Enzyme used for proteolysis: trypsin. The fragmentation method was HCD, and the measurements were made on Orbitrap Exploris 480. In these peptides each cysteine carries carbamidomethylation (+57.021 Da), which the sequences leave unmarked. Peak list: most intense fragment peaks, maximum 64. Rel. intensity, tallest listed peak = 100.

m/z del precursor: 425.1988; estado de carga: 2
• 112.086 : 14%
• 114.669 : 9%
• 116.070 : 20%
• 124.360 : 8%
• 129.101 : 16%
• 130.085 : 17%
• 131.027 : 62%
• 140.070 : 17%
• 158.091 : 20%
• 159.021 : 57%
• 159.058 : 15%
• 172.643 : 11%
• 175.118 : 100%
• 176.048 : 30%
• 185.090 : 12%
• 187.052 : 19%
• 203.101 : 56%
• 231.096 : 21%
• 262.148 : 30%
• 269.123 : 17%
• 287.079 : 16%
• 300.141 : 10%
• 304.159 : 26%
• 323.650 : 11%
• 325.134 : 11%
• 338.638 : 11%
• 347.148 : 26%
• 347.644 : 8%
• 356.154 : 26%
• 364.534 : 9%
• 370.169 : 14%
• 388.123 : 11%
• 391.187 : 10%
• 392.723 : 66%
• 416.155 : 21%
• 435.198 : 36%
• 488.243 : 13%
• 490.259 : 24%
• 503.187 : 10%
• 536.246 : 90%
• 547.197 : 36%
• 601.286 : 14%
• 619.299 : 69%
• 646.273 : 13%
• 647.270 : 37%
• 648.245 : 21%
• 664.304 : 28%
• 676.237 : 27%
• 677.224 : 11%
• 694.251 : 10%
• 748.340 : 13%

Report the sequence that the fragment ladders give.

A neutral mass of 848.383 Da follows from the precursor at m/z 425.1988 with charge 2+.

The y series goes from the C-terminus, and its starting value is water plus a proton (19.018):
y1 175.118: +156.100 = R
y2 262.148: +87.030 = S
y3 391.187: +129.039 = E
y4 490.259: +99.072 = V
y5 619.299: +129.040 = E
y6 748.340: +129.041 = E
The last y ion falls 101.05 short of MH+, which corresponds to T

This spectrum was matched to TEEVESR, which has a computed mass of 848.388 Da.

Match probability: 0.99
Annotated peaks: 112.09 = immonium R-NH3; 158.09 = y1-NH3; 175.12 = y1; 203.10 = a2; 231.10 = b2; 262.15 = y2; 391.19 = y3; 490.26 = y4; 601.29 = y5-H2O; 619.30 = y5; 748.34 = y6